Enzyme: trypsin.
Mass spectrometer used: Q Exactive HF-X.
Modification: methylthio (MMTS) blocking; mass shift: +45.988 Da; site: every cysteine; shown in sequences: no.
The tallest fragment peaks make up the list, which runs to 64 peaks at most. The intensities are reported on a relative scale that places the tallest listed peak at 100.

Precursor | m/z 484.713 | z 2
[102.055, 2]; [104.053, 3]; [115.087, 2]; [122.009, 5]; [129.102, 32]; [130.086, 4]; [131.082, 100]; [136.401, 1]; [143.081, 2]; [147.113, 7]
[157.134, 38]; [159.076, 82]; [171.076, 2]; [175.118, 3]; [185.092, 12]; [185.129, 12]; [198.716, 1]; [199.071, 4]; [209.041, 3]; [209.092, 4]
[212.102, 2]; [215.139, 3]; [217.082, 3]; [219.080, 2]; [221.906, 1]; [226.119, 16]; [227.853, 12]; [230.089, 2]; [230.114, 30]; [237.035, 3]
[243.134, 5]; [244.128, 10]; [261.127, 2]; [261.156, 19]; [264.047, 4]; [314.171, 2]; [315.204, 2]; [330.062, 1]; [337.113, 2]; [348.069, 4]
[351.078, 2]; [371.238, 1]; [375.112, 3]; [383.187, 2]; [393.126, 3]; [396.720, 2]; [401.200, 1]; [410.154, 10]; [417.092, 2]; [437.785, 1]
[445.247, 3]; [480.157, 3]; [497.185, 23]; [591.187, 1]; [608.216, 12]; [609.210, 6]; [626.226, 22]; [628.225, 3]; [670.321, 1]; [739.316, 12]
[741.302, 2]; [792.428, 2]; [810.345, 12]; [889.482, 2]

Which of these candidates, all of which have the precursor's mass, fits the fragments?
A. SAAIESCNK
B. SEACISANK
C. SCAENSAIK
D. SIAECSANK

A, sequence SAAIESCNK.

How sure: confident, 99%
Matched peaks:
147.113  y1
261.156  y2
410.154  y3
497.185  y4
626.226  y5
739.316  y6
810.345  y7
159.076  b2
230.114  b3
129.102  y1-H2O
130.086  y1-NH3
244.128  y2-NH3
393.126  y3-NH3
480.157  y4-NH3
608.216  y5-H2O
609.210  y5-NH3
212.102  b3-H2O
131.082  a2
115.087  internal AA-CO
143.081  internal AA
157.134  internal AI-CO
185.129  internal AI
199.071  internal ES-H2O
209.041  internal SC-CO
215.139  internal IE-CO
217.082  internal ES
237.035  internal SC
243.134  internal IE
264.047  internal CN
314.171  internal AIE
351.078  internal SCN
102.055  immonium E